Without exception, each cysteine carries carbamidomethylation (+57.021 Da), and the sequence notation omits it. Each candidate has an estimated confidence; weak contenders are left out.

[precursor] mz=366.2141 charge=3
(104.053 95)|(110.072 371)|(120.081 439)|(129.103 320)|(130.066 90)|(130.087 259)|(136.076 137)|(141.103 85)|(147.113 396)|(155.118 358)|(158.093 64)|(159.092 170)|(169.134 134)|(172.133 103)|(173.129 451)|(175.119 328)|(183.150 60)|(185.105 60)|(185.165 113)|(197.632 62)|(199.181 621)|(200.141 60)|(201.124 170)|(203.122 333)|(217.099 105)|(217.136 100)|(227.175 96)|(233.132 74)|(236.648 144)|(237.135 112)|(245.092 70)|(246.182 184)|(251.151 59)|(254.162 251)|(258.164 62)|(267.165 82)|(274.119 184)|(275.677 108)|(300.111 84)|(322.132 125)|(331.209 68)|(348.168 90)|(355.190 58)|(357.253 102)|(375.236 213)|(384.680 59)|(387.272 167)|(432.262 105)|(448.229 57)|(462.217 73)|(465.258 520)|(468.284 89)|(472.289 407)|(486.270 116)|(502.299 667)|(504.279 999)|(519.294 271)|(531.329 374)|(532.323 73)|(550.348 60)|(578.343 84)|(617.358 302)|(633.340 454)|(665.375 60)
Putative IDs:
* PRPNISWVK	confident, 99%
Precursor mass error: +1.4 ppm
Explained intensity: 24%
Bonds covered: 6 of 8
Source protein: Titin (TTN, Q8WZ42)
Organism: Homo sapiens
Order not shown by the fragments: P1-R2, P3-N4
Peaks accounted for: {"y1-18": 129.103, "y1-17": 130.087, "y1": 147.113, "imm. W": 159.092, "b4^2": 233.132, "b2-17": 237.135, "y2": 246.182, "b2": 254.162, "y3": 432.262, "b4-17": 448.229, "b4": 465.258, "int(ISWV)": 486.270, "y4": 519.294, "a5": 550.348, "b5": 578.343, "b6": 665.375}

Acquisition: Species of origin: Homo sapiens. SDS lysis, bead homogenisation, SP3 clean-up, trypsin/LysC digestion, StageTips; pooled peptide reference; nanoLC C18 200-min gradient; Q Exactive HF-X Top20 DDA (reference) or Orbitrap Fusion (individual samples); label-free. Sample conditions: run type: pooled QC; method: Q Exactive HF-X, label-free data-dependent acquisition, unfractionated. The digestion used trypsin. Spectra were acquired by HCD fragmentation.